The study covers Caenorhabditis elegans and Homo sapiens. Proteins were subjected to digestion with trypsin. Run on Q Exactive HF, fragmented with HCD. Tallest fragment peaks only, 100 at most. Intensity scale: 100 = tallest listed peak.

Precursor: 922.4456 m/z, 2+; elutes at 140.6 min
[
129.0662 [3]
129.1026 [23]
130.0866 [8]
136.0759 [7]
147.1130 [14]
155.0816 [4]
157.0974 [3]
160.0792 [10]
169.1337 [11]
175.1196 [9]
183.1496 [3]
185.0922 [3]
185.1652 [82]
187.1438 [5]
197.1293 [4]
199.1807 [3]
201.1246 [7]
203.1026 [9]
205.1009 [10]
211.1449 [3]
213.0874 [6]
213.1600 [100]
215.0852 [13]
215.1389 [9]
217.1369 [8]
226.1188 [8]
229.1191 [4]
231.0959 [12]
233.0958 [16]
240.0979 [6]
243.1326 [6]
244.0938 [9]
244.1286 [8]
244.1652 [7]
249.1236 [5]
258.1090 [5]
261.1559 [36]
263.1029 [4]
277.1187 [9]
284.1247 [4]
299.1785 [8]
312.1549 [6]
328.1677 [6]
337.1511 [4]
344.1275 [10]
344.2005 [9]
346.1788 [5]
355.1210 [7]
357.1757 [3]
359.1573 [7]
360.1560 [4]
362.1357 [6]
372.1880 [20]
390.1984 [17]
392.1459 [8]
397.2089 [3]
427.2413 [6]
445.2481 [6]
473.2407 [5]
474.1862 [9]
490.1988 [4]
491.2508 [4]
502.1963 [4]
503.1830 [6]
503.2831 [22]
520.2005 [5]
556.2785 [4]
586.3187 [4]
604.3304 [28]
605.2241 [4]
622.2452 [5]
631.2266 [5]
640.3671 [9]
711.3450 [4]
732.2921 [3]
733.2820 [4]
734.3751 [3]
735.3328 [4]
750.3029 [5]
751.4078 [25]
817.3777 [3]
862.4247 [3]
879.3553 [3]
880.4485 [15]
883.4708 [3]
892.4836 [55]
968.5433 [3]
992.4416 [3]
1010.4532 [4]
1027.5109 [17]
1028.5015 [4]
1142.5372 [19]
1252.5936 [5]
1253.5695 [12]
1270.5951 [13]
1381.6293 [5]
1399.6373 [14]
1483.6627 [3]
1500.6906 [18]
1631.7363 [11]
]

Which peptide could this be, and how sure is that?
1. VLMTEQDFEFTLENK (0.99)

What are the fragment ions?
129.1026 [y1-18] | 130.0866 [y1-17] | 147.1130 [y1] | 185.1652 [a2] | 187.1438 [internal-TL-28] | 197.1293 [internal-TL-18] | 203.1026 [internal-TE-28] | 205.1009 [internal-MT-28] | 213.0874 [internal-TE-18] | 213.1600 [b2] | 215.0852 [internal-MT-18] | 215.1389 [internal-TL] | 231.0959 [internal-TE] | 233.0958 [internal-MT] | 240.0979 [internal-EQ-18] | 243.1326 [internal-LE] | 244.0938 [internal-QD] | 244.1286 [y2-17] | 249.1236 [internal-FT] | 258.1090 [internal-EQ] | 261.1559 [y2] | 263.1029 [internal-DF] | 277.1187 [internal-FE] | 328.1677 [internal-LMT-18] | 344.1275 [internal-MTE-18] | 344.2005 [b3] | 346.1788 [internal-LMT] | 357.1757 [internal-LEN] | 359.1573 [internal-TEQ] | 362.1357 [internal-MTE] | 372.1880 [y3-18] | 390.1984 [y3] | 392.1459 [internal-DFE] | 427.2413 [b4-18] | 445.2481 [b4] | 474.1862 [internal-TEQD] | 490.1988 [internal-MTEQ] | 491.2508 [internal-EFTL] | 503.2831 [y4] | 520.2005 [internal-EQDF] | 556.2785 [b5-18] | 586.3187 [y5-18] | 604.3304 [y5] | 734.3751 [y6-17] | 817.3777 [b7] | 862.4247 [y7-18] | 880.4485 [y7] | 1027.5109 [y8] | 1142.5372 [y9] | 1252.5936 [y10-18] | 1253.5695 [y10-17] | 1270.5951 [y10] | 1381.6293 [y11-18] | 1399.6373 [y11] | 1483.6627 [y12-17] | 1500.6906 [y12] | 1631.7363 [y13]

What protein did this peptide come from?
Vitellogenin-3 (vit-3, Q9N4J2, Caenorhabditis elegans), residues 1000 to 1014; it is shared, with other genes numbering 1.

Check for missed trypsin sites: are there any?
It has none.

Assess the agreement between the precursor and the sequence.
Error +3.1 ppm vs. calculated m/z 922.4428.

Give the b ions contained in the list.
b2, b3, b4 and b7.